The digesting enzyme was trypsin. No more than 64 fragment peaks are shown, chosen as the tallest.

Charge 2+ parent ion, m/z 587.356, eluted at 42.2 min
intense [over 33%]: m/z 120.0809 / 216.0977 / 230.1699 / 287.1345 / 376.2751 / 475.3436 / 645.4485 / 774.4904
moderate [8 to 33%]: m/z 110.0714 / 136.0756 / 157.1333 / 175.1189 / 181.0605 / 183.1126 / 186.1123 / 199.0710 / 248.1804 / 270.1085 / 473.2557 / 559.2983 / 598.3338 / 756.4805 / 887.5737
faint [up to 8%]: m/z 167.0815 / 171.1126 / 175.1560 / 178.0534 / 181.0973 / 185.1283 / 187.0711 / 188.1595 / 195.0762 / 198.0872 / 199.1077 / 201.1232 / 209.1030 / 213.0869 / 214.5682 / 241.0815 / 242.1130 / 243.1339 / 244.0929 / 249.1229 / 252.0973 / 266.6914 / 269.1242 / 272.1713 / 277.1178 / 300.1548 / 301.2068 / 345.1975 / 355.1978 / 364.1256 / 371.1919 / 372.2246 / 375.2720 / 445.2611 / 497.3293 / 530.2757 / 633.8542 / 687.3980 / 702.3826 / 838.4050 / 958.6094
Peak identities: y1 +K(tmt) at 376.2751 | y2 +V at 475.3436 | y4 +GL at 645.4485 | y5 +E at 774.4904 | y6 +I at 887.5737 | y7 +A at 958.6094 | b2 +SQ at 216.0977 | b3 +A at 287.1345 | y5-H2O at 756.4805 | b2-H2O at 198.0872 | b2-NH3 at 199.0710 | b3-H2O at 269.1242 | b3-NH3 at 270.1085 | AI-CO internal at 157.1333 | GL internal at 171.1126 | AI internal at 185.1283 | EG internal at 187.0711 | IE internal at 243.1339 | IEG internal at 300.1548 | AIEG internal at 371.1919 | tag ion at 230.1699
Sequence: SQAIEGLVK(tmt) (prob. 99%)
Modified residues: a TMT 6/10/11-plex tag on K9; Chemical formula: C49[13C]4H93N12[15N]O16; Monoisotopic mass: 1172.6968 Da; Backbone bonds with an ion: 6 of 8; Order not fixed by the main ion series: S1-Q2, G6-L7